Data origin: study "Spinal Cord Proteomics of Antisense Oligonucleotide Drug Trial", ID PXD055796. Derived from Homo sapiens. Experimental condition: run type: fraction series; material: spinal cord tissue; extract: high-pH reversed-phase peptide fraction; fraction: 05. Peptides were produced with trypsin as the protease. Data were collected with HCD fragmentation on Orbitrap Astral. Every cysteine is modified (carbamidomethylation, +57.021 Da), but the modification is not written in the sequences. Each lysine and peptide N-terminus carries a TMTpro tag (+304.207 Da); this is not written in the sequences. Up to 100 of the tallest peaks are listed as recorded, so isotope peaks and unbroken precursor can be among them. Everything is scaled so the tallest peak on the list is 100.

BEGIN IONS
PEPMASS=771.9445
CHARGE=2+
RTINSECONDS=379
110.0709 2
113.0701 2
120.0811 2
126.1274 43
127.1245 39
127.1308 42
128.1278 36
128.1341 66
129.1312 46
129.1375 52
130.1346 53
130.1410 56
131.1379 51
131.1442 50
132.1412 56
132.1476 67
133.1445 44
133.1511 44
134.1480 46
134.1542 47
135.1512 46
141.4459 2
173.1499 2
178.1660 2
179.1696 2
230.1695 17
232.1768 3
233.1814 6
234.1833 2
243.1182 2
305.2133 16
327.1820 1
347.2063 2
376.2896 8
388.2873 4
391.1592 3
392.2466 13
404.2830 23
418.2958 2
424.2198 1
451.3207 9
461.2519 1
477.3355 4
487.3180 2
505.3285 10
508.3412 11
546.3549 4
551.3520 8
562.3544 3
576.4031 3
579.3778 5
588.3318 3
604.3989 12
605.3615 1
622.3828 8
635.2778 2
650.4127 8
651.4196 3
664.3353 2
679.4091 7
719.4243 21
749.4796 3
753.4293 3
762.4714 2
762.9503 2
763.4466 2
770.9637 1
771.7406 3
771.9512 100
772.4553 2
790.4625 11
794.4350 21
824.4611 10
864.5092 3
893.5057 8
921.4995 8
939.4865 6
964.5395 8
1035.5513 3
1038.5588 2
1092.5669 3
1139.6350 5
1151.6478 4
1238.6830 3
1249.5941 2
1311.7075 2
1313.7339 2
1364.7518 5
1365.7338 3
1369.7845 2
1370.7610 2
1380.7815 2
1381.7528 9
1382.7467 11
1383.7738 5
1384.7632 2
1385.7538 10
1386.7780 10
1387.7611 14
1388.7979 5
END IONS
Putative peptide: LSVDCVNK (fairly confident, 90%)
Mods: only the fixed ones; Elemental formula: C54[13C]14H117N13[15N]4O20S; Share of listed intensity explained: 69%; Bond coverage: 5 of 7; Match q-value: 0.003; From protein: Synaptoporin (SYNPR, Q8TBG9); Location: 27-34; Species: Homo sapiens; Order not fixed by the main ion series: C5-N7
Peak assignments: 126.13 -> tag reporter, 127.12 -> tag reporter, 127.13 -> tag reporter, 128.13 -> tag reporter, 128.13 -> tag reporter, 129.13 -> tag reporter, 129.14 -> tag reporter, 130.13 -> tag reporter, 130.14 -> tag reporter, 131.14 -> tag reporter, 131.14 -> tag reporter, 132.14 -> tag reporter, 132.15 -> tag reporter, 133.14 -> tag reporter, 133.15 -> tag reporter, 134.15 -> tag reporter, 134.15 -> tag reporter, 135.15 -> tag reporter, 305.21 -> whole tag, 418.30 -> b1, 451.32 -> y1, 477.34 -> a2, 487.32 -> b2-H2O, 505.33 -> b2, 576.40 -> a3, 604.40 -> b3, 719.42 -> b4, 824.46 -> y4, 939.49 -> y5, 1038.56 -> y6, 1092.57 -> b7
Probable second peptide in the scan: VFQDVAQK [z=2] - 551.35 -> b2, 579.38 -> y2, 650.41 -> y3, 679.41 -> b3, 749.48 -> y4, 794.44 -> b4, 864.51 -> y5, 893.51 -> b5, 964.54 -> b6, 1139.64 -> y7